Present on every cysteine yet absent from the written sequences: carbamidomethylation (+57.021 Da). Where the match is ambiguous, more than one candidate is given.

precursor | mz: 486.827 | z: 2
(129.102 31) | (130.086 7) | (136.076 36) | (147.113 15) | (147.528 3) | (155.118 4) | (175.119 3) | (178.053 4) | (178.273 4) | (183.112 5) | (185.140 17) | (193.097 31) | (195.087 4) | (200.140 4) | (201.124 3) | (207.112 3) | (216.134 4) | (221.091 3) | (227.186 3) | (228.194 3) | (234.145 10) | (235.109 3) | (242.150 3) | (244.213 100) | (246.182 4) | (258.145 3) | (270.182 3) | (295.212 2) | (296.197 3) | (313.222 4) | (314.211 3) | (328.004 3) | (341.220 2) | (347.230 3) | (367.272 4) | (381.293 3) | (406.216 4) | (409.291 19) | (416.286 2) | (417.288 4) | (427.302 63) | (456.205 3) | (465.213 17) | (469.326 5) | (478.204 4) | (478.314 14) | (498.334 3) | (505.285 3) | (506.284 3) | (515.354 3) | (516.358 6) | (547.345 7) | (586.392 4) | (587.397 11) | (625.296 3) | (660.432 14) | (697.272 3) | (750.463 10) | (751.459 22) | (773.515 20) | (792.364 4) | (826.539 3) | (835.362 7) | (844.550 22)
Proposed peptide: KAIISLLSK, secure, 99%
Bonds covered: 7 of 8
Protein match: Solute carrier family 12 member 3 (Slc12a3, P59158)
Order not fixed by the main ion series: S5-L6
Fragment ions: y1-18 = 129.10 | y8 = 844.55 | y7 = 773.52 | y1 = 147.11 | prec-17^2+ = 478.31 | y6 = 660.43 | y2 = 234.15 | y5 = 547.35 | y1-17 = 130.09 | b2-17 = 183.11 | b3 = 313.22 | y2-18 = 216.13 | b2 = 200.14 | b3-17 = 296.20 | y3 = 347.23 | b8 = 826.54 | b3-18 = 295.21
Another precursor seems to contribute: GYYAVAVVK (2+), giving b2 = 221.09 | y2 = 246.18 | y4 = 416.29 | y5 = 515.35 | y6 = 586.39 | b6 = 625.30

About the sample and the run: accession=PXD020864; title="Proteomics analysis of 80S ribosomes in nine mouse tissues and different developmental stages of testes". organism=Mus musculus. Recorded for this sample: material: kidney; time: adult; extract: 80S ribosome (monosome) proteins. Enzyme: trypsin. Instrument: Orbitrap Fusion Lumos, HCD.